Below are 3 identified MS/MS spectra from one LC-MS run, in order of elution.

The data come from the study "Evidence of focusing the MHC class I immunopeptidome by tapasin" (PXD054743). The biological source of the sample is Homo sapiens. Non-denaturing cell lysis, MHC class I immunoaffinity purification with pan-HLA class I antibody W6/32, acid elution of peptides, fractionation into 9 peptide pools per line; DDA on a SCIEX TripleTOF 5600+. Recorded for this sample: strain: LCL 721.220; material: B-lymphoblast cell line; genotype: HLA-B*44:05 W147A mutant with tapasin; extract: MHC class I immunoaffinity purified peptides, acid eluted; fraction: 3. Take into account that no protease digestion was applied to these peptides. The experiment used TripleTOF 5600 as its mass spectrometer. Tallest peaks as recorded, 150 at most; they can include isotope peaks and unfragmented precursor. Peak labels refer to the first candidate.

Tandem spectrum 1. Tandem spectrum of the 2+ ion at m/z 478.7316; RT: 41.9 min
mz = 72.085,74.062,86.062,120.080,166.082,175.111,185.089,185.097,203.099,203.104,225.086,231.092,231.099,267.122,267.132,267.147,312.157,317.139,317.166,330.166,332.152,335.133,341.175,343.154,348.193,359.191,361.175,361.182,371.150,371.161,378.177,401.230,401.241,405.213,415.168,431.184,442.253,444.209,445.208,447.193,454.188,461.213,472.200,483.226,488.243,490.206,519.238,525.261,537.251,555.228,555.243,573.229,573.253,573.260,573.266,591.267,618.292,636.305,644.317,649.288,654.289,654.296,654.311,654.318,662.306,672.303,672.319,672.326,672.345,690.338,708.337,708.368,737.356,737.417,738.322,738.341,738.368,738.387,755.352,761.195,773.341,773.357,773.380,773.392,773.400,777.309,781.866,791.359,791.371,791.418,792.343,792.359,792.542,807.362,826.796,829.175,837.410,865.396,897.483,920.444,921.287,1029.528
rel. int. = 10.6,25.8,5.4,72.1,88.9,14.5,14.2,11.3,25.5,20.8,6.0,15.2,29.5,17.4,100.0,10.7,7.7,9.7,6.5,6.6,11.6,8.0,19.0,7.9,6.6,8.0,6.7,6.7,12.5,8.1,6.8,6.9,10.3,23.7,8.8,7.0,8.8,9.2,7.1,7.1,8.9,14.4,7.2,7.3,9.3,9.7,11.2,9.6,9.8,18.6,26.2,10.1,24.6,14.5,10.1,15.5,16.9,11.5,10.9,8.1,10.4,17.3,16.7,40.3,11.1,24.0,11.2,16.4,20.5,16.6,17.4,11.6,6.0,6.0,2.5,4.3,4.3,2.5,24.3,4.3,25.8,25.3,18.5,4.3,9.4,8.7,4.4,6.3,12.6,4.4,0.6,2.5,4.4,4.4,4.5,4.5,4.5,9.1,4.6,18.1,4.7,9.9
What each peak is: 166.082 is y1 +F, 267.132 is y2 +T, 231.099 is b2 +TE, 332.152 is b3 +T, 490.206 is b5 +TG, 591.267 is b6 +T, 690.338 is b7 +V, 791.371 is b8 +T, 348.193 is y3-H2O, 708.368 is y7-H2O, 837.410 is y8-H2O, 415.168 is b4-H2O, 472.200 is b5-H2O, 573.253 is b6-H2O, 672.319 is b7-H2O, 773.357 is b8-H2O, 74.062 is a1, 203.104 is a2, 359.191 is int. TGTV, 361.175 is int. TTGT, 120.080 is immonium F
Possible peptides:
* TETTGTVTF, very high, 99%
Calculated monoisotopic mass: 955.4498 Da
Intensity explained: 37%
Observed mass: 955.449 Da
Order not shown by the fragments: T1-E2, T4-G5

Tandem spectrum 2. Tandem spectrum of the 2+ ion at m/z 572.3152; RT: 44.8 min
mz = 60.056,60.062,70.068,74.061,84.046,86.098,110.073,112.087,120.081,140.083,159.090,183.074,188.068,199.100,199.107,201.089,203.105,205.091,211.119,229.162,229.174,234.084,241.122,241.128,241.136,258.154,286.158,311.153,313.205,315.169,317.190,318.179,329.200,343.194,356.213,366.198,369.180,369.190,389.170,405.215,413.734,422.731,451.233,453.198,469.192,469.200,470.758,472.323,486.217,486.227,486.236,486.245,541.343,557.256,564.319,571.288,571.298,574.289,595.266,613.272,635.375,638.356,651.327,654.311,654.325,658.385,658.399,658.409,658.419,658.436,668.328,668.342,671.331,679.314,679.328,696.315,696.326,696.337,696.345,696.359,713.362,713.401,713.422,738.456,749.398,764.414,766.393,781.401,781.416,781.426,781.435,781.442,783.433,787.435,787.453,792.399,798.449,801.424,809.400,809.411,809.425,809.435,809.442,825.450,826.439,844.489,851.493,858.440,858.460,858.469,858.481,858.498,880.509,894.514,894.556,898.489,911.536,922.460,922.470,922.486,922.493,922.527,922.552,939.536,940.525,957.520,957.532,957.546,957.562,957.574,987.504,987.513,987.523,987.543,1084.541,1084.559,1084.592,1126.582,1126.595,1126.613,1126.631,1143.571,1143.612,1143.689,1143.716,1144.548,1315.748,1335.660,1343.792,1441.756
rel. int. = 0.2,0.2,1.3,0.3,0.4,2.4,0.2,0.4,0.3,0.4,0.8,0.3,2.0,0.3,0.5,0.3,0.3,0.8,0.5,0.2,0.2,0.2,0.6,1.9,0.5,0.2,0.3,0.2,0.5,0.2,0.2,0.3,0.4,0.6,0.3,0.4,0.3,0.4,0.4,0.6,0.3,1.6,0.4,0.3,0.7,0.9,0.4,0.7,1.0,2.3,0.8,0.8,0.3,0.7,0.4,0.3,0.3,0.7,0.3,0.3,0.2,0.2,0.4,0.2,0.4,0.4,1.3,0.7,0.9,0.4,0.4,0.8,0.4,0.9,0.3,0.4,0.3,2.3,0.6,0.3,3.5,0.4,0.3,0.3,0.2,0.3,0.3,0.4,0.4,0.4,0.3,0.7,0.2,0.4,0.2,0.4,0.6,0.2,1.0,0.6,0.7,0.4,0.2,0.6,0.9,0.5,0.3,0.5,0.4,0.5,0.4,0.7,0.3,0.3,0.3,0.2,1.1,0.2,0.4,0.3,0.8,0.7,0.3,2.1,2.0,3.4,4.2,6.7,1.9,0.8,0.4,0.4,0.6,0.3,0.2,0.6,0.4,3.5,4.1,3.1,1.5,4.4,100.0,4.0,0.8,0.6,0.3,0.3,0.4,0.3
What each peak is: 205.091 is y1 +W, 318.179 is y2 +L, 658.399 is y5 +ARL, 787.453 is y6 +E, 858.481 is y7 +A, 987.523 is y8 +E, 286.158 is b2 +RE, 486.227 is b4 +AE, 557.256 is b5 +A, 713.362 is b6 +R, 826.439 is b7 +L, 413.734 is b7²⁺, 939.536 is b8 +L, 469.200 is b4-NH3, 696.337 is b6-NH3, 809.425 is b7-NH3, 405.215 is b7-NH3²⁺, 922.527 is b8-NH3, 258.154 is a2, 329.200 is a3, 798.449 is a7, 911.536 is a8, 1143.612 is p, 84.046 is immonium E-H2O, 86.098 is immonium L/I, 112.087 is immonium R-NH3, 159.090 is immonium W, 940.525 is b8 13C
Possible peptides:
* REAEARLLW, high, 90%
Calculated monoisotopic mass: 1142.6196 Da
Intensity explained: 59%
Observed mass: 1142.616 Da
Order not shown by the fragments: none

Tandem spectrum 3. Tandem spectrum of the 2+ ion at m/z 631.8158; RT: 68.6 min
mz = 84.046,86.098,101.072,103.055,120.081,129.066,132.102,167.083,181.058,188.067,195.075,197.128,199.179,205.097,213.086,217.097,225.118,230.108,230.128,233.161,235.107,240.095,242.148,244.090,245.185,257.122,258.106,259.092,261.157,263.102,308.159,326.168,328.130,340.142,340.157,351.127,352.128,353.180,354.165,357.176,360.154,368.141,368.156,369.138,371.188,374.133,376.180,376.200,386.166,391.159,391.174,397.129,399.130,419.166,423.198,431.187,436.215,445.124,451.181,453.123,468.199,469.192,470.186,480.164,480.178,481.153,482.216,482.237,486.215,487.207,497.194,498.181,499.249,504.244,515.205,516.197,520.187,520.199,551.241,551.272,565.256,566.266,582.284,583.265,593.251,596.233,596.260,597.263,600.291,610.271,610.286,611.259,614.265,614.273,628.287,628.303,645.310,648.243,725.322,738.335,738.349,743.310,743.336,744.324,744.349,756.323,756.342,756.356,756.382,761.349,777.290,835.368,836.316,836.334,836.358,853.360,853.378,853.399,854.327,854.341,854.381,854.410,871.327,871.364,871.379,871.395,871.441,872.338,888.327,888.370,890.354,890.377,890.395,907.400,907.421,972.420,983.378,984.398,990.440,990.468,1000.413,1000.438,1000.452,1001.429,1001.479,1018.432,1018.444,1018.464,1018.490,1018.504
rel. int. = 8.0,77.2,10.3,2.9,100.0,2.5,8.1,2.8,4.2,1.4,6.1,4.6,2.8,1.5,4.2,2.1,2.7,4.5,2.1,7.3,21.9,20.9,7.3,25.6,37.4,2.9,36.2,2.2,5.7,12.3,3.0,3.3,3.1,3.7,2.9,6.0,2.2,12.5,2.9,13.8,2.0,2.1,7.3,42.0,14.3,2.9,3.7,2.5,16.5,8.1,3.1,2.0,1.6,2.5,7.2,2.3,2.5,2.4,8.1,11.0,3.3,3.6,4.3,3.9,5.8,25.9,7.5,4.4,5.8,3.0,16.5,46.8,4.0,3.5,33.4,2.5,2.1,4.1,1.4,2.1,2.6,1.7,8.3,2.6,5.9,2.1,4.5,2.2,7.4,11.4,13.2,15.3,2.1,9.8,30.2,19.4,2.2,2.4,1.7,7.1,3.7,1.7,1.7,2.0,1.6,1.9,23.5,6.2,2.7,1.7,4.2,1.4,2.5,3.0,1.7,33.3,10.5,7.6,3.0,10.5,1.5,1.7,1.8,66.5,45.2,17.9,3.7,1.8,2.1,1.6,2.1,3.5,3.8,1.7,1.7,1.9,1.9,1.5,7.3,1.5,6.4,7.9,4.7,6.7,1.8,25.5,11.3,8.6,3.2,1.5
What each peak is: 132.102 is y1 +L, 245.185 is y2 +L, 258.106 is b2 +QE, 386.166 is b3 +Q, 515.205 is b4 +E, 628.287 is b5 +L, 756.356 is b6 +Q, 871.379 is b7 +D, 1018.444 is b8 +F, 240.095 is b2-H2O, 368.156 is b3-H2O, 369.138 is b3-NH3, 497.194 is b4-H2O, 498.181 is b4-NH3, 610.286 is b5-H2O, 611.259 is b5-NH3, 738.335 is b6-H2O, 853.360 is b7-H2O, 854.341 is b7-NH3, 1000.438 is b8-H2O, 1001.429 is b8-NH3, 101.072 is a1, 230.108 is a2, 487.207 is a4, 600.291 is a5, 990.440 is a8, 233.161 is int. FL-CO, 235.107 is int. DF-CO, 242.148 is int. LQ, 244.090 is int. QD, 261.157 is int. FL, 263.102 is int. DF, 353.180 is int. QEL-H2O, 357.176 is int. LQD, 371.188 is int. QEL, 376.180 is int. DFL, 391.159 is int. QDF, 486.215 is int. ELQD, 499.249 is int. QELQ, 504.244 is int. LQDF, 84.046 is immonium E-H2O, 86.098 is immonium L/I, 120.081 is immonium F
Possible peptides:
* QEQELQDFLL, very high, 99%
Calculated monoisotopic mass: 1261.6190 Da
Intensity explained: 61%
Observed mass: 1261.617 Da
Order not shown by the fragments: Q1-E2